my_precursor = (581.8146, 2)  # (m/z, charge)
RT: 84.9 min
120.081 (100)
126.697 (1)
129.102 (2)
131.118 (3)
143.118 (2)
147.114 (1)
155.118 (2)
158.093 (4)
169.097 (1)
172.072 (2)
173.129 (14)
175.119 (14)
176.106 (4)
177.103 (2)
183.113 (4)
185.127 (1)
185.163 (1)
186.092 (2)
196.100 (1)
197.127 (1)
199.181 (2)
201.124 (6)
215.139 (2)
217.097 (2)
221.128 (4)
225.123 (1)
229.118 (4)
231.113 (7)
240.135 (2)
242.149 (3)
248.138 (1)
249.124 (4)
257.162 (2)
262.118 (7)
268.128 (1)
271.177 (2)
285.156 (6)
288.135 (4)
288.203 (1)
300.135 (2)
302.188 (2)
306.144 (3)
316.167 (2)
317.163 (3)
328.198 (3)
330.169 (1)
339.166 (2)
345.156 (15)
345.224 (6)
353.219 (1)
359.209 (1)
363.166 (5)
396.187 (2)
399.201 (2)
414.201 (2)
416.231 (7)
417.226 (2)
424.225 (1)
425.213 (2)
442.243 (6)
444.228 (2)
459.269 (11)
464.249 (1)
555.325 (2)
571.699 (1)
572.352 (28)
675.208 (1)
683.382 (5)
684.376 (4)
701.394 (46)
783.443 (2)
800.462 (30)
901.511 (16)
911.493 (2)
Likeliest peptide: GGFTVELNGIR
Certainty: 0.99
Close rivals: none close
Mods: none
Monoisotopic mass: 1161.6142 Da
Error: +0.4 ppm
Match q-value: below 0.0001
Protein: 30S ribosomal protein S1 (rpsA, B4ET27)
Protein positions: 118-128
Taxon: Proteus mirabilis
Peak assignments:
y1 175.119
y2 288.203
y3 345.224
y4 459.269
y5 572.352
y6 701.394
y7 800.462
y8 901.511
b3 262.118
b4 363.166
y1-17 158.093
y2-17 271.177
y3-17 328.198
y4-17 442.243
y5-17 555.325
y6-18 683.382
y7-17 783.443
b4-18 345.156
b5-18 444.228
internal NG 172.072
internal TV-28 173.129
internal TV-18 183.113
internal TV 201.124
internal FT-28 221.128
internal VE 229.118
internal FT-18 231.113
internal FT 249.124
internal LNG 285.156
internal GFT-18 288.135
internal GFT 306.144
internal ELNG 414.201
immonium F 120.081

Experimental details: Species in the dataset: Candida albicans and Proteus mirabilis HI4320. The sample: strain: HI4320; medium: KBM cell culture medium; treatment: none (unconditioned medium); time: 5 h. The peptides come from proteins digested with trypsin. MS instrument: Q Exactive HF.